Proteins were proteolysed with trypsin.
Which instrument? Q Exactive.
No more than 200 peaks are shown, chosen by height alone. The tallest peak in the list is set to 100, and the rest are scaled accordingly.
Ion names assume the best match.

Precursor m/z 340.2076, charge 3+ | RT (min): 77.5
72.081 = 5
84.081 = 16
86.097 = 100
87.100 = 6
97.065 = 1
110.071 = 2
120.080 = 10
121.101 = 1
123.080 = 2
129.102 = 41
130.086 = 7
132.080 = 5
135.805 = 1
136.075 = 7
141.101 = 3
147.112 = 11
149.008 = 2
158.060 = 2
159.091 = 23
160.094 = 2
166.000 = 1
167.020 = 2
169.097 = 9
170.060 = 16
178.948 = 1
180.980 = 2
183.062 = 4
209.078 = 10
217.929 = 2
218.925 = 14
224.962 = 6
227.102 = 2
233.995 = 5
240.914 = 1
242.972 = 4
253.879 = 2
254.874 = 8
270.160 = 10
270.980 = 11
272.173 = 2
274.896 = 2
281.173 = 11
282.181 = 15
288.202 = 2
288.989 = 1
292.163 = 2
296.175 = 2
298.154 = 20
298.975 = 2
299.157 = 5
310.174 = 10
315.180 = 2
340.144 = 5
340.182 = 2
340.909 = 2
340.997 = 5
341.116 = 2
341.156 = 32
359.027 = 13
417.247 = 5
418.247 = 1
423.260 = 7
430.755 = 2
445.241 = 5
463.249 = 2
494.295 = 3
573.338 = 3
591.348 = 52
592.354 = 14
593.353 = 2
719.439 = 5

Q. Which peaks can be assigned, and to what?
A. 147.11 = y(1) +K; 310.17 = y(2) +Y; 423.26 = y(3) +L; 494.30 = y(4) +A; 591.35 = y(5) +P; 296.18 = y(5)++; 719.44 = y(6) +K; 129.10 = y(1)-H2O; 130.09 = y(1)-NH3; 292.16 = y(2)-H2O; 272.17 = a(2); 141.10 = internal PA-CO; 169.10 = internal PA; 282.18 = internal PAL; 315.18 = internal WK; 445.24 = internal PALY; 84.08 = imm. K-NH3; 86.10 = imm. L/I; 136.08 = imm. Y; 159.09 = imm. W; 87.10 = imm. L/I 13C; 160.09 = imm. W 13C; 592.35 = y(5) 13C; 593.35 = y(5) 13C2

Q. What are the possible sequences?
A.
* IWKPALYK (99%)

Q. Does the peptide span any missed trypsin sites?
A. No site was missed.

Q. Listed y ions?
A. y1, y2, y3, y4, y5 and y6.